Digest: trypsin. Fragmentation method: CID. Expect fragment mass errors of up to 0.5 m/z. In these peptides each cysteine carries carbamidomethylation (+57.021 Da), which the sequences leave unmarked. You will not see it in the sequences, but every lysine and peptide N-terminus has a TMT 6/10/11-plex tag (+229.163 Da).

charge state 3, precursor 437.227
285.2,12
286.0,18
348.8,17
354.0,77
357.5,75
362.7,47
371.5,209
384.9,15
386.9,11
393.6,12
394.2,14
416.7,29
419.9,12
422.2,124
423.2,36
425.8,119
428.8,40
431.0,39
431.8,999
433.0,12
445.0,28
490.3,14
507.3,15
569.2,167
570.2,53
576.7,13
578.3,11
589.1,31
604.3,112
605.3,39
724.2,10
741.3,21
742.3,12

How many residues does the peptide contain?
Length: 8 residues.

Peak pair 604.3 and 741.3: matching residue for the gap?
Subtraction gives 137.0, which matches the residue mass of histidine (H) (137.1).

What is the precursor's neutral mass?
It is 1308.659 Da, since (m/z − 1.00728) × 3 gives that value.

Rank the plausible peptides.
LFNHFCSR
Probability: 0.98

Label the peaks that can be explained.
371.5: b4^2 | 422.2: y3 | 423.2: y3 13C | 569.2: y4 | 570.2: y4 13C | 604.3: b3 | 605.3: b3 13C | 741.3: b4 | 742.3: b4 13C

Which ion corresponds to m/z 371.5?
At m/z 371.5: b4^2, corresponding to the first 4 residues (LFNH), charge 2+.

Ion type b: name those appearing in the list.
b3 and b4.

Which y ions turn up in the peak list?
y3 and y4.